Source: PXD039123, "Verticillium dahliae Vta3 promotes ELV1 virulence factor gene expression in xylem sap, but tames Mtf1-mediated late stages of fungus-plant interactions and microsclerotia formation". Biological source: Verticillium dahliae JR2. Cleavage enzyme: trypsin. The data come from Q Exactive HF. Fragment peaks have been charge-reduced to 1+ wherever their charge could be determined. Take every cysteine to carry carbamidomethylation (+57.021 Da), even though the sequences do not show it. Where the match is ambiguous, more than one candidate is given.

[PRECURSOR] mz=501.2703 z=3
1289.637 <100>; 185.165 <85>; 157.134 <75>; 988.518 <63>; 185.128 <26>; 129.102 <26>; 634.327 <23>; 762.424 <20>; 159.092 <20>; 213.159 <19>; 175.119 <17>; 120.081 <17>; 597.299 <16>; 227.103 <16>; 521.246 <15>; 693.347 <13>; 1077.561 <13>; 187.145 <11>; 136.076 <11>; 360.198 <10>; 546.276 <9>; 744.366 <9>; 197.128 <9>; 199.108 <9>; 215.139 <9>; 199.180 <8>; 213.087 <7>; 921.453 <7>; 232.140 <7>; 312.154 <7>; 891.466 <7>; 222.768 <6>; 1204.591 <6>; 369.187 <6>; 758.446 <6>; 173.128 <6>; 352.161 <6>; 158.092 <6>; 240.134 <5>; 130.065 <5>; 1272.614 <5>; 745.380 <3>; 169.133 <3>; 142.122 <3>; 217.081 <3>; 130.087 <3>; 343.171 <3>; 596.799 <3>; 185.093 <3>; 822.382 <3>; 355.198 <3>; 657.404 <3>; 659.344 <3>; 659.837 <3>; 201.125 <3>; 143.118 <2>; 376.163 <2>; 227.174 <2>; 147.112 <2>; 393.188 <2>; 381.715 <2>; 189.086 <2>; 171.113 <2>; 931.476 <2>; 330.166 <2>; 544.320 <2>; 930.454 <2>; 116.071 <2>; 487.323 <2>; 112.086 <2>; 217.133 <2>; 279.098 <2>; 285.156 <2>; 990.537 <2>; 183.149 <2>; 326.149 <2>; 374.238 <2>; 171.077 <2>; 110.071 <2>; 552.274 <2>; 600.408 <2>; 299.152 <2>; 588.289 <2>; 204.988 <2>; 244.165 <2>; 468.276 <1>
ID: IVPDRVEFWQGR
Match confidence: secure, 99%
Not ruled out: none
Molecular formula: C69H104N20O18; Calculated mass: 1500.7837 Da; Precursor mass error: +3.5 ppm; Intensity explained: 48%; Cleavages seen: 10 of 11; Observed mass: 1500.789 Da
Fragment annotation: {"1289.637": "y10", "185.165": "a2", "159.092": "Imm-W", "213.159": "b2", "175.119": "y1", "120.081": "Imm-F", "597.299": "int(PDRVE)", "693.347": "y5", "1077.561": "y8", "360.198": "y3", "546.276": "y4", "744.366": "int(PDRVEF)", "197.128": "int(VP)", "213.087": "int(PD)", "921.453": "y7", "232.140": "y2", "312.154": "int(VPD)", "369.187": "int(PDR)", "158.092": "y1-NH3", "1272.614": "y10-NH3", "169.133": "int(VP-CO)", "343.171": "y3-NH3", "596.799": "y9 2+", "185.093": "int(PD-CO)", "822.382": "y6", "112.086": "Imm-R-NH3", "588.289": "y9-NH3 2+"}